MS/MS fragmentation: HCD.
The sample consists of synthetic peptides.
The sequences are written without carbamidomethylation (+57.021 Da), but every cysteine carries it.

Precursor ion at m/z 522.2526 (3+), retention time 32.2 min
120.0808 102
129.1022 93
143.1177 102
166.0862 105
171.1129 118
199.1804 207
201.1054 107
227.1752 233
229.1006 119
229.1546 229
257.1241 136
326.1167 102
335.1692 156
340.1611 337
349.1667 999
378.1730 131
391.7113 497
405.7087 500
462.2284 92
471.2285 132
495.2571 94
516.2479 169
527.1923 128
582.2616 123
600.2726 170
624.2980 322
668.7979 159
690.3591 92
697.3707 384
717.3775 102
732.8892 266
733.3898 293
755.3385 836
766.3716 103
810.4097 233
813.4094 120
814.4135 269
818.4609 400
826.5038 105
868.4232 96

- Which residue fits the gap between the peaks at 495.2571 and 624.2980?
  The residue matching the gap of 129.0409 is glutamate (E), residue mass 129.0426.

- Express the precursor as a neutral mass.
  Using (m/z − 1.00728) × 3, the mass is 1563.736 Da.

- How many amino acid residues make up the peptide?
  14 residues.

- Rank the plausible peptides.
  PSRGDSPIMEEHPL
Assignment confidence: 0.99

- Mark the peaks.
  y2+ 229.1546
y4+ 495.2571
y5+ 624.2980
y6+ 755.3385
y6++ 378.1730
y7+ 868.4232
b5++ 257.1241
b6+ 600.2726
b7++ 349.1667
b8+ 810.4097
b8++ 405.7087
b9++ 471.2285
b12++ 668.7979
b6-H2O+ 582.2616
b7-H2O++ 340.1611
b9-H2O++ 462.2284
precursor-H2O+++ 516.2479
int(MEEH) 527.1923

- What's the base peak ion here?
  m/z 349.1667 is identified as b7++, representing the first 7 residues (PSRGDSP), charge 2+.